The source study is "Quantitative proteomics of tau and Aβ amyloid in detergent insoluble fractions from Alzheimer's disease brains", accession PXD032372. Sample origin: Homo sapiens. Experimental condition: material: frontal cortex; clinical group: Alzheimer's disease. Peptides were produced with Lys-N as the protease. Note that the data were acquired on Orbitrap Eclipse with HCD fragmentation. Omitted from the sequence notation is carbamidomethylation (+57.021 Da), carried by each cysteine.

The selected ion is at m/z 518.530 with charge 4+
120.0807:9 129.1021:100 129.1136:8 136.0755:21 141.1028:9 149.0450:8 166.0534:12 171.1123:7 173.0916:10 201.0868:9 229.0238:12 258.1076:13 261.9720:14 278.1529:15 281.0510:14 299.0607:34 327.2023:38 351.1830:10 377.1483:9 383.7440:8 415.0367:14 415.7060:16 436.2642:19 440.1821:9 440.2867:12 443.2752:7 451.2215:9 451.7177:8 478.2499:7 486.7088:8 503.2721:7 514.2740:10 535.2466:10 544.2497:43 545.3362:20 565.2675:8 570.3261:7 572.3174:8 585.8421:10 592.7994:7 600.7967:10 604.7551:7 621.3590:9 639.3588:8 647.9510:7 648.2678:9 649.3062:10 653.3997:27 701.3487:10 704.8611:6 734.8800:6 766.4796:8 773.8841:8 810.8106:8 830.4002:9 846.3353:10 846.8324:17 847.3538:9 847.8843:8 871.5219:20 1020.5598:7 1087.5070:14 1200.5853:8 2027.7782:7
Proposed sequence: KRSAEEEAADLPTKPTKIS
Chance of being right: 0.90
Not ruled out: -
Modifications: none; Chemical formula: C88H151N25O32; Theoretical neutral mass: 2070.0957 Da; Intensity explained: 42%; Bond coverage: 8 of 18; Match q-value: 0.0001; Protein match: PEST proteolytic signal-containing nuclear protein (PCNP, Q8WW12); Position in protein: 51-69; Species: Homo sapiens; Neutral mass: 2070.091 Da; Order taken from the database: K1-A4, A9-D10, P12-K14, P15-S19
Assignments:
m/z 129.1136: imm(R)
m/z 258.1076: internal-AAD
m/z 278.1529: b5-17^2
m/z 327.2023: internal-PTK
m/z 351.1830: b6^2
m/z 415.7060: b7^2
m/z 436.2642: y8^2
m/z 440.2867: internal-LPTK
m/z 443.2752: b4
m/z 451.2215: b8^2
m/z 514.2740: prec-17^4
m/z 535.2466: b10-18^2
m/z 544.2497: b10^2
m/z 545.3362: y5
m/z 572.3174: b5
m/z 585.8421: y11^2
m/z 600.7967: b11^2
m/z 621.3590: y12^2
m/z 653.3997: internal-PTKPTK
m/z 701.3487: b6
m/z 830.4002: b7
m/z 871.5219: y8
m/z 1087.5070: b10
m/z 1200.5853: b11